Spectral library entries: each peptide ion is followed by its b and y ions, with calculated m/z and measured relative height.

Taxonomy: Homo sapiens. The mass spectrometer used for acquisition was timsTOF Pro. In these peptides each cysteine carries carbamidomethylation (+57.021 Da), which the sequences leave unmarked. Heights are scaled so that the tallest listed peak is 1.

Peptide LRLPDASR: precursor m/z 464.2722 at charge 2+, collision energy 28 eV
pic 262.151 / 0.28 <y2>
pic 270.192 / 0.27 <b2>
pic 333.188 / 0.77 <y3>
pic 383.277 / 0.26 <b3>
pic 448.215 / 0.41 <y4>
pic 545.268 / 0.94 <y5>
pic 595.356 / 1.00 <b5>
pic 658.352 / 0.74 <y6>
pic 666.393 / 0.41 <b6>
pic 753.425 / 0.18 <b7>
pic 814.453 / 0.11 <y7>

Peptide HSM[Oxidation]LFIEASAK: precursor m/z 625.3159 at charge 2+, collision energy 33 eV
pic 225.098 / 0.67 <b2>
pic 372.134 / 0.73 <b3>
pic 376.219 / 0.13 <y4>
pic 485.218 / 0.40 <b4>
pic 505.262 / 1.00 <y5>
pic 618.346 / 0.21 <y6>
pic 632.286 / 0.38 <b5>
pic 745.370 / 0.24 <b6>
pic 765.414 / 0.46 <y7>
pic 874.413 / 0.23 <b7>
pic 878.498 / 0.29 <y8>
pic 945.450 / 0.50 <b8>
pic 1025.534 / 0.21 <y9>
pic 1032.482 / 0.37 <b9>
pic 1103.519 / 0.56 <b10>

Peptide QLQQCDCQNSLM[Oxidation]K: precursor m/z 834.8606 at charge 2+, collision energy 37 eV
pic 494.264 / 0.96 <y4>
pic 498.267 / 0.73 <b4>
pic 608.307 / 1.00 <y5>
pic 773.325 / 0.79 <b6>
pic 896.396 / 0.27 <y7>
pic 1011.423 / 0.85 <y8>
pic 1171.454 / 0.54 <y9>
pic 1427.571 / 0.19 <y11>

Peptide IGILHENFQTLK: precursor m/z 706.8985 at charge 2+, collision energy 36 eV
pic 260.197 / 0.48 <y2>
pic 284.197 / 0.70 <b3>
pic 361.245 / 0.74 <y3>
pic 397.281 / 0.11 <b4>
pic 489.303 / 0.25 <y4>
pic 534.340 / 0.59 <b5>
pic 636.372 / 0.23 <y5>
pic 663.382 / 0.81 <b6>
pic 750.414 / 0.66 <y6>
pic 777.425 / 0.29 <b7>
pic 879.457 / 0.89 <y7>
pic 924.494 / 0.38 <b8>
pic 1016.516 / 1.00 <y8>
pic 1052.552 / 0.32 <b9>
pic 1129.600 / 0.27 <y9>
pic 1153.600 / 0.28 <b10>
pic 1242.684 / 0.06 <y10>
pic 1266.684 / 0.03 <b11>
pic 1299.706 / 0.14 <y11>

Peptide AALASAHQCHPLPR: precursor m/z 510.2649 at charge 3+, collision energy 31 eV
pic 272.172 / 0.53 <y2>
pic 482.309 / 0.52 <y4>
pic 522.761 / 0.65 <y8++>
pic 558.280 / 0.61 <y9++>
pic 601.796 / 1.00 <y10++>
pic 619.367 / 0.62 <y5>
pic 629.311 / 0.52 <b12++>
pic 637.315 / 0.99 <y11++>
pic 779.398 / 0.40 <y6>
pic 907.457 / 0.58 <y7>
pic 1044.516 / 0.24 <y8>
pic 1115.553 / 0.53 <y9>

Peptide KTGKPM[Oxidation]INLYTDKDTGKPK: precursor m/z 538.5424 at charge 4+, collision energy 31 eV
pic 244.166 / 0.78 <y2>
pic 387.229 / 0.81 <y7++>
pic 415.266 / 0.75 <b4>
pic 429.282 / 0.20 <y4>
pic 495.267 / 1.00 <y9++>
pic 530.330 / 0.71 <y5>
pic 633.340 / 0.59 <y11++>
pic 645.357 / 0.58 <y6>
pic 690.362 / 0.54 <y12++>
pic 746.904 / 0.63 <y13++>
pic 773.452 / 0.75 <y7>
pic 888.479 / 0.47 <y8>
pic 961.506 / 0.38 <y17++>
pic 989.526 / 0.26 <y9>
pic 999.566 / 0.71 <b9>
pic 1152.589 / 0.11 <y10>

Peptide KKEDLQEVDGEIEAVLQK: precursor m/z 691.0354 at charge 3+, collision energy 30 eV
pic 275.171 / 0.43 <y2>
pic 388.255 / 0.74 <y3>
pic 400.747 / 0.93 <y7++>
pic 436.230 / 1.00 <b7++>
pic 485.764 / 0.76 <b8++>
pic 487.324 / 0.35 <y4>
pic 501.267 / 0.24 <b4>
pic 543.277 / 0.79 <b9++>
pic 551.293 / 0.44 <y10++>
pic 558.361 / 0.84 <y5>
pic 571.788 / 0.97 <b10++>
pic 600.827 / 0.30 <y11++>
pic 614.351 / 0.44 <b5>
pic 636.309 / 0.47 <b11++>
pic 665.348 / 0.34 <y12++>
pic 687.404 / 0.77 <y6>
pic 692.851 / 0.70 <b12++>
pic 729.378 / 0.32 <y13++>
pic 742.409 / 0.38 <b6>
pic 757.373 / 0.46 <b13++>
pic 792.891 / 0.53 <b14++>
pic 800.488 / 0.86 <y7>
pic 842.425 / 0.16 <b15++>
pic 843.433 / 0.47 <y15++>
pic 871.452 / 0.33 <b7>
pic 898.967 / 0.74 <b16++>
pic 929.530 / 0.37 <y8>
pic 962.997 / 0.27 <b17++>
pic 970.520 / 0.62 <b8>
pic 986.552 / 0.46 <y9>
pic 1085.547 / 0.24 <b9>
pic 1101.579 / 0.39 <y10>
pic 1142.569 / 0.18 <b10>
pic 1200.647 / 0.34 <y11>
pic 1271.611 / 0.16 <b11>

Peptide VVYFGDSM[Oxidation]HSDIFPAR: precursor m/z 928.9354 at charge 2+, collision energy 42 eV
pic 199.144 / 0.60 <b2>
pic 343.209 / 1.00 <y3>
pic 362.207 / 0.52 <b3>
pic 490.277 / 0.93 <y4>
pic 509.276 / 0.43 <b4>
pic 566.297 / 0.68 <b5>
pic 603.361 / 0.38 <y5>
pic 681.324 / 0.93 <b6>
pic 718.388 / 0.70 <y6>
pic 768.356 / 0.57 <b7>
pic 805.420 / 0.53 <y7>
pic 942.479 / 0.13 <y8>
pic 1052.451 / 0.68 <b9>
pic 1139.483 / 0.52 <b10>
pic 1176.547 / 0.55 <y10>
pic 1254.510 / 0.43 <b11>
pic 1291.574 / 0.43 <y11>
pic 1348.595 / 0.48 <y12>
pic 1367.594 / 0.31 <b12>
pic 1495.663 / 0.30 <y13>

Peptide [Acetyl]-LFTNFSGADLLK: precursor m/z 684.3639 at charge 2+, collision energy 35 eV
pic 260.197 / 0.80 <y2>
pic 303.170 / 0.44 <b2>
pic 373.281 / 0.68 <y3>
pic 404.218 / 0.37 <b3>
pic 488.308 / 0.63 <y4>
pic 518.261 / 0.58 <b4>
pic 559.345 / 0.73 <y5>
pic 616.366 / 0.36 <y6>
pic 665.329 / 0.42 <b5>
pic 703.398 / 0.95 <y7>
pic 752.361 / 0.10 <b6>
pic 809.383 / 0.39 <b7>
pic 850.467 / 1.00 <y8>
pic 964.510 / 0.09 <y9>
pic 1065.557 / 0.44 <y10>
pic 1212.626 / 0.40 <y11>

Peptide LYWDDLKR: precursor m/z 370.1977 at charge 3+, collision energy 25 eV
pic 277.155 / 0.11 <b2>
pic 303.214 / 0.18 <y2>
pic 416.298 / 0.53 <y3>
pic 416.719 / 0.16 <y6++>
pic 531.325 / 0.16 <y4>
pic 646.352 / 1.00 <y5>
pic 832.431 / 0.24 <y6>